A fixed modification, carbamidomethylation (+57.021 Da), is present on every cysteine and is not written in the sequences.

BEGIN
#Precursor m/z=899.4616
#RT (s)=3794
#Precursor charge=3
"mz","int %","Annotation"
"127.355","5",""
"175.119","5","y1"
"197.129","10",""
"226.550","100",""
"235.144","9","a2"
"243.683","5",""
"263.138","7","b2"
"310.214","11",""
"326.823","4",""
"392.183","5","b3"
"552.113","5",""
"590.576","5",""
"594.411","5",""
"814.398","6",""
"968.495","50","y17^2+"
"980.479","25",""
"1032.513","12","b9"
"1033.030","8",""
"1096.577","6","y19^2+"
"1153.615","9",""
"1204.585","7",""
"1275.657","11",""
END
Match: VYELQQPSSTFYTPENRPTLVAR - 90%
Modified residues: none | Molecular formula: C121H186N32O38 | Calculated monoisotopic mass: 2695.3606 Da | Mass error: +0.9 ppm | Cleavages seen: 6 of 22 | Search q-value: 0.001 | Neutral mass: 2695.363 Da

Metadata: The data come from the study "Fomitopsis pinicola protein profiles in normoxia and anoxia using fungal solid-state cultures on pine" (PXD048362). The biological material was derived from Fomitopsis pinicola. The peptides result from digestion with trypsin. Measurements were performed with Orbitrap Exploris 480 as the instrument.